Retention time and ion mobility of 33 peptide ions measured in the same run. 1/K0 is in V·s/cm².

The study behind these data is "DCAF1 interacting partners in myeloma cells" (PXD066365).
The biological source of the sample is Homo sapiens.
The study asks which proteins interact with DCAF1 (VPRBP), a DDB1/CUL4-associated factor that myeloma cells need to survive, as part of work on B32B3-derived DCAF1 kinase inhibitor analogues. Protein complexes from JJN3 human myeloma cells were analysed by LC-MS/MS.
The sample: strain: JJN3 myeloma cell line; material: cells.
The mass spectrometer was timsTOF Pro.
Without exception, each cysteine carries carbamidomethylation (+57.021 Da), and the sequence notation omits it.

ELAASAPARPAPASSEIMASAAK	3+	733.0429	60.2	0.881
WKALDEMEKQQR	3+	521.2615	47.7	0.804
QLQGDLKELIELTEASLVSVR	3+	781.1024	114.3	1.025
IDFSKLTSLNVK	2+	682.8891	84.1	0.999
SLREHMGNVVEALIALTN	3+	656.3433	107.2	0.833
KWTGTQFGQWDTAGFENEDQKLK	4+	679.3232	81.0	0.904
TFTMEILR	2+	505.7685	78.8	0.850
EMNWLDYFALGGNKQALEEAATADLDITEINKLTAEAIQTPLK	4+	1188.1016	118.5	1.317
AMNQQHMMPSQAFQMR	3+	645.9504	62.6	0.834
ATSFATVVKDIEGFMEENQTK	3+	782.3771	110.8	0.999
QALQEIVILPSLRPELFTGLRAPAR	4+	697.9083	103.8	0.951
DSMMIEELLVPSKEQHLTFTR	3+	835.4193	97.5	0.978
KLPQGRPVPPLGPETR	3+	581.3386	47.9	0.856
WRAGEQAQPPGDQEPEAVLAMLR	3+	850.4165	93.7	0.919
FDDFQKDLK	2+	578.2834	50.2	0.895
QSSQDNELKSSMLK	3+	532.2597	41.9	0.814
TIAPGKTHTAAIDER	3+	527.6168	32.4	0.810
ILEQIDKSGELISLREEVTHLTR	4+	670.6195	92.9	0.911
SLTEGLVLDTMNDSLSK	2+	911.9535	94.1	1.115
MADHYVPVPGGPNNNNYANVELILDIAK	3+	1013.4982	102.8	1.031
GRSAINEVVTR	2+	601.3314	36.7	0.864
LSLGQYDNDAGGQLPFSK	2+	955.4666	87.9	1.127
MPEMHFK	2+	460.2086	43.8	0.776
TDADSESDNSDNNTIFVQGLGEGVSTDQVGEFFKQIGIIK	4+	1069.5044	113.8	1.170
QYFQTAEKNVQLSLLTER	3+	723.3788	85.6	0.880
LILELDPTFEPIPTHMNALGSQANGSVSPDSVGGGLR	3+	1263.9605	106.8	1.138
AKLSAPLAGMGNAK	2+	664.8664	48.3	0.943
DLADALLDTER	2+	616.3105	89.1	0.883
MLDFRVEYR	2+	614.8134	68.9	0.921
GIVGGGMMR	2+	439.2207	47.0	0.780
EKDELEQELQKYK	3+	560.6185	58.3	0.819
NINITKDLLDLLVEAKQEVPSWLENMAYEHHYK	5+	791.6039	116.4	0.963
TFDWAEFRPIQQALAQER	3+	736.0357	101.0	0.890